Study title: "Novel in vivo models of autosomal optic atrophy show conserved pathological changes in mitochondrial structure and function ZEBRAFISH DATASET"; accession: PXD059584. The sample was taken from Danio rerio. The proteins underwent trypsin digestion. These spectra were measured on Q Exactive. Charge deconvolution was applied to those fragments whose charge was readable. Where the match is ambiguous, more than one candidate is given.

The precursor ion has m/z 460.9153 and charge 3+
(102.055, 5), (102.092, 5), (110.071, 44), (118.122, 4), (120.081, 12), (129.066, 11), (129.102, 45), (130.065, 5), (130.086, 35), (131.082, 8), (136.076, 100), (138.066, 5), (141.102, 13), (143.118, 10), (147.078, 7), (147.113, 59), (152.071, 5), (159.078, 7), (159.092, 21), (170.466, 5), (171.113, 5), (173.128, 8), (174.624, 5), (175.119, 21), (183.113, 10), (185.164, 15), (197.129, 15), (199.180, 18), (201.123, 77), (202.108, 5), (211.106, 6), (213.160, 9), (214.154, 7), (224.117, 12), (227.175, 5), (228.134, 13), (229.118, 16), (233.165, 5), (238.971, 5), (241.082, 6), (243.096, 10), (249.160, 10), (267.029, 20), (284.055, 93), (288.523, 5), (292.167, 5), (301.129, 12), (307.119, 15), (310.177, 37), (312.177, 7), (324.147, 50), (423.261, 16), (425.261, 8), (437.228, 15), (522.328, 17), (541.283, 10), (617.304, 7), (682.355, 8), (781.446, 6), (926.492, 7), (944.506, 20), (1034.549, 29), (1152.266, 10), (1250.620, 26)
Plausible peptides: {"IWHYTGTVLYK": 0.99}
Elemental formula: C68H97N15O16
Calculated monoisotopic mass: 1379.7238 Da
Species: Danio rerio
Residues the ladder does not order: I1-W2, T5-T7
Peak assignments: 147.113 [y(1)]; 310.177 [y(2)]; 423.261 [y(3)]; 522.328 [y(4)]; 781.446 [y(7)]; 944.506 [y(8)]; 541.283 [y(9)++]; 437.228 [b(3)]; 129.102 [y(1)-H2O]; 130.086 [y(1)-NH3]; 292.167 [y(2)-H2O]; 147.078 [y(2)-NH3++]; 926.492 [y(8)-H2O]; 1250.620 [y(10)-NH3]; 110.071 [imm. H]; 136.076 [imm. Y]; 159.092 [imm. W]